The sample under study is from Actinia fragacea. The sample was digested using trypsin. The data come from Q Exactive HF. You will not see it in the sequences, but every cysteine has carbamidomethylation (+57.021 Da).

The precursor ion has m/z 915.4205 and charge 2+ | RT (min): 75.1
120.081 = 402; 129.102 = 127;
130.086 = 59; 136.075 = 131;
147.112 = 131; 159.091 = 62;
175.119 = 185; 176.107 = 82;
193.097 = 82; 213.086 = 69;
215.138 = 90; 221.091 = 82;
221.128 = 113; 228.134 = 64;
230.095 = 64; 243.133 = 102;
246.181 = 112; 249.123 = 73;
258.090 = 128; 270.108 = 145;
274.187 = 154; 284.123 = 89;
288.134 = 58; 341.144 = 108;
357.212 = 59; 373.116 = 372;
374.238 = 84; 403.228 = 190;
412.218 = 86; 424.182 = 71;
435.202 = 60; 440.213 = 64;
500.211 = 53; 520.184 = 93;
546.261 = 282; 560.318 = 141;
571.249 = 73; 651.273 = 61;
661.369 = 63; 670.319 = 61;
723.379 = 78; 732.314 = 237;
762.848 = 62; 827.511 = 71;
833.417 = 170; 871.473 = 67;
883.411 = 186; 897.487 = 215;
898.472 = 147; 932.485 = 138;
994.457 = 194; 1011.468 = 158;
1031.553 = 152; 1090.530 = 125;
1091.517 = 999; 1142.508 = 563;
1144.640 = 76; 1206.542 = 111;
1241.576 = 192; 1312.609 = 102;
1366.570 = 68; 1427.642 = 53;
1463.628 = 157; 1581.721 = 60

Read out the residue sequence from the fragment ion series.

At charge 2+, a precursor m/z of 915.4205 gives a neutral mass of 1828.826 Da.

y ladder, starting at 19.018 for water plus a proton, read from the C-terminus:
y1 147.112: +128.094 = K
y2 246.181: +99.069 = V
y3 374.238: +128.057 = Q
y4 560.318: +186.080 = W
y5 723.379: +163.061 = Y
y6 883.411: +160.032 = C(+57.02)
y7 1011.468: +128.057 = Q
y8 1142.508: +131.040 = M
y9 1241.576: +99.068 = V
y10 1312.609: +71.033 = A
y11 1427.642: +115.033 = D
y13 1581.721: +154.079 = a gap that could be G + P
What is left from the last y ion to MH+: 248.11 = a gap that could be F + T

Result: <gap 248.11><gap 154.079>DAVMQCYWQVK, incomplete where a mass is shown.

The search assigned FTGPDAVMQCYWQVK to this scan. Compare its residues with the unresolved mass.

The gap of 248.11 is FT, calculated 248.116.
The gap of 154.079 is GP, calculated 154.074.
Calculated mass 1828.828 Da; observed 1828.826 Da.

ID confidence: confident
Fragment matches: 120.081 F immonium, 129.102 y1-H2O, 130.086 y1-NH3, 136.075 Y immonium, 147.112 y1, 159.091 W immonium, 221.128 a2, 246.181 y2, 249.123 b2, 270.108 int. GPD, 284.123 int. PDA, 288.134 b3-H2O, 341.144 int. GPDA, 357.212 y3-NH3, 374.238 y3, 500.211 b5-H2O, 560.318 y4, 571.249 b6-H2O, 670.319 b7-H2O, 723.379 y5, 762.848 y12++, 883.411 y6, 1011.468 y7, 1142.508 y8, 1241.576 y9, 1312.609 y10, 1427.642 y11, 1581.721 y13
Probable co-eluting peptide: GYFPCDPPFVTDEMR (2+, m/z 915.89): 175.119 y1, 221.091 b2, 435.202 y3, 651.273 y5, 994.457 y8, 1091.517 y9, 1206.542 y10, 1366.570 y11, 1463.628 y12